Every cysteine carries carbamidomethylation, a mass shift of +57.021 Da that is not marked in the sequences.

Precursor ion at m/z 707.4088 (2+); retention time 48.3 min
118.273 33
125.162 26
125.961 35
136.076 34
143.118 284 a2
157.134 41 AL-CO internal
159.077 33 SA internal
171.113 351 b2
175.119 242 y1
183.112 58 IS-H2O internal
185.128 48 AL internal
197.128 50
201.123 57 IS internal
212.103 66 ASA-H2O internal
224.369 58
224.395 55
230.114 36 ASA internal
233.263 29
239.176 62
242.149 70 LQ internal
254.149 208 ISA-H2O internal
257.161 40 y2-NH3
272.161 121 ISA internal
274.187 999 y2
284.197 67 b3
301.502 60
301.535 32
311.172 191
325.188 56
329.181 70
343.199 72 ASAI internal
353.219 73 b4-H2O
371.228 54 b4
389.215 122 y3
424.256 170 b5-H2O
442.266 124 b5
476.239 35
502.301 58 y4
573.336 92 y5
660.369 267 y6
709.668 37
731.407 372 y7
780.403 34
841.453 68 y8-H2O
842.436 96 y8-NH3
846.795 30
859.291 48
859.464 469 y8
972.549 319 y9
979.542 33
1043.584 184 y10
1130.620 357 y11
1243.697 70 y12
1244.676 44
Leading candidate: AVISALQASAIDVR (99%)
PTMs: none | Protein's organism: Streptomyces peucetius | Measured neutral mass: 1412.803 Da | Order not shown by the fragments: A1-V2

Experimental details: Origin (species): Streptomyces peucetius subsp. caesius. The protein sample was treated with trypsin for digestion. Acquisition details: instrument Q Exactive HF, fragmentation HCD.